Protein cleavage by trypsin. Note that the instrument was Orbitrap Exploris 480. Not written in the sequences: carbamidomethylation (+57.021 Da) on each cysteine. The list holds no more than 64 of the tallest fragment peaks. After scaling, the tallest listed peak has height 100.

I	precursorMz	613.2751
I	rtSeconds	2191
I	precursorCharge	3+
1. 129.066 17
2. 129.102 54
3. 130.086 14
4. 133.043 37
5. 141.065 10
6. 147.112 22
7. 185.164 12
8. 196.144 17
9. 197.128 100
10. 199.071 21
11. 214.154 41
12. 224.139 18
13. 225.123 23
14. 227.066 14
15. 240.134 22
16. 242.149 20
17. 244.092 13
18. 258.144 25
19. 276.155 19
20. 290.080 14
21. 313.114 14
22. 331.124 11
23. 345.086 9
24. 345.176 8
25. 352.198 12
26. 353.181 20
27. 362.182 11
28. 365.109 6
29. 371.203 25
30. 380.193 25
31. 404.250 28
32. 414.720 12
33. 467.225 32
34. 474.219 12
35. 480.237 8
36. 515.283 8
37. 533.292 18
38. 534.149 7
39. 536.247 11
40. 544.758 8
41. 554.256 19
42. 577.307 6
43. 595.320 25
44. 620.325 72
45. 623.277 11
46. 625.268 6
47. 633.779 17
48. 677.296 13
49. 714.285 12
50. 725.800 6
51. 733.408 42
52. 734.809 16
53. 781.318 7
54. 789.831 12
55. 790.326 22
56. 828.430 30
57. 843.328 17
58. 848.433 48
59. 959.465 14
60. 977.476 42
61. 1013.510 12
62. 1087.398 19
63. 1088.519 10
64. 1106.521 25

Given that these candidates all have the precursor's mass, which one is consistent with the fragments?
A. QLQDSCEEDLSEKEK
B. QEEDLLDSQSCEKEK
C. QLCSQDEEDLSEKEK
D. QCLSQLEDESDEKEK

The answer is A, QLQDSCEEDLSEKEK. b and y ions with a match: 13 for A, 4 for B, 10 for C and 4 for D.

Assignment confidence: 0.99
Assigned peaks:
129.10	y1-H2O
130.09	y1-NH3
133.04	immonium C(cam)
147.11	y1
214.15	a2
224.14	b2-H2O
225.12	b2-NH3
242.15	b2
244.09	int. QD
258.14	y2-H2O
276.16	y2
290.08	int. CE
313.11	int. QDS-H2O
331.12	int. QDS
345.18	int. SEK
352.20	b3-H2O
353.18	b3-NH3
404.25	y3
467.23	b4-H2O
474.22	int. SEKE
480.24	y8-H2O^2+
515.28	y4-H2O
533.29	y4
534.15	int. CEED
544.76	y9-H2O^2+
554.26	b5-H2O
620.33	y5
625.27	y10-NH3^2+
633.78	y10^2+
677.30	y11^2+
714.29	b6-H2O
725.80	y12-H2O^2+
733.41	y6
734.81	y12^2+
789.83	y13-H2O^2+
790.33	y13-NH3^2+
843.33	b7-H2O
848.43	y7
959.47	y8-H2O
977.48	y8
1087.40	b9-H2O
1088.52	y9-H2O
1106.52	y9